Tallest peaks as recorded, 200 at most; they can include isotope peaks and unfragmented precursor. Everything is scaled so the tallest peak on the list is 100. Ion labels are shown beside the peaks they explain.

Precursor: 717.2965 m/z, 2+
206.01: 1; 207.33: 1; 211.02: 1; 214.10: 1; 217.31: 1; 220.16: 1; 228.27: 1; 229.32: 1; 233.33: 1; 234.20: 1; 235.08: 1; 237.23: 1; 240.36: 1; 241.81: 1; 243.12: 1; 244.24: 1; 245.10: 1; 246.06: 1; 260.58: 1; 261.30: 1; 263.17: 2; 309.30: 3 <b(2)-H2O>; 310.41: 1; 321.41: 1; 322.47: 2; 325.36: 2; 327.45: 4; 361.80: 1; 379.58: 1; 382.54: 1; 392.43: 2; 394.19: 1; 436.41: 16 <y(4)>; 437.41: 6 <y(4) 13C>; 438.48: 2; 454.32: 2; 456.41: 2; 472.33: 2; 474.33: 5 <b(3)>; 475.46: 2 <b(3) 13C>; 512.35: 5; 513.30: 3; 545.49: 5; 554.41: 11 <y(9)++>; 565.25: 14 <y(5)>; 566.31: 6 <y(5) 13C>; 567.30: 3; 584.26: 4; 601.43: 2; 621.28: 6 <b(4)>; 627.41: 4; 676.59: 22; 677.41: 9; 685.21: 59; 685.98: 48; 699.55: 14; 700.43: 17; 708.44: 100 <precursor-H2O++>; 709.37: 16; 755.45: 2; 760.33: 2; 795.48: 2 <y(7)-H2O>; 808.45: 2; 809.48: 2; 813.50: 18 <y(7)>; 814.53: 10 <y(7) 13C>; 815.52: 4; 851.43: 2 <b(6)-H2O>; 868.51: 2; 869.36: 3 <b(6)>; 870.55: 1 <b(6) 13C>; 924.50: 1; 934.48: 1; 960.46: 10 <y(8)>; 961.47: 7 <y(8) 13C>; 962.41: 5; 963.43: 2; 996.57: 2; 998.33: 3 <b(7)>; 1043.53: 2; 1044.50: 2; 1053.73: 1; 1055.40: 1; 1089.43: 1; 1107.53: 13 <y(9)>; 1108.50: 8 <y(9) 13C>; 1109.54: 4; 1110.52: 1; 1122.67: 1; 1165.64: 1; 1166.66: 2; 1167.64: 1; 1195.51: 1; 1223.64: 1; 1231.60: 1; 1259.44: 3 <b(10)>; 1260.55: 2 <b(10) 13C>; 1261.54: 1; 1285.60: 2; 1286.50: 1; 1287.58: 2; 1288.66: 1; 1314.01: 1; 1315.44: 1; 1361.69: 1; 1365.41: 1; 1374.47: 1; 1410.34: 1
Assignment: M[+31.9898]YFM[+15.9949]TFEGGFR 90%
Precursor mass error: -0.5 ppm
Backbone bonds with an ion: 6 of 10
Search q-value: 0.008
Source protein: NAD(P)H-quinone oxidoreductase chain 5 (ndhF, Q55429)
Species: Synechocystis sp.
Observed mass: 1432.578 Da
Order not shown by the fragments: M1-Y2, T5-F6, G8-F10

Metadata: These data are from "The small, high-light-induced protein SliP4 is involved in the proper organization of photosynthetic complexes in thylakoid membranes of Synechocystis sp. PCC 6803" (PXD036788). The sample was obtained from Synechocystis sp. PCC 6803. Proteins were subjected to digestion with trypsin. Instrument of acquisition: LTQ Orbitrap Velos. Low-resolution MS/MS; allow 0.5 m/z on fragment masses.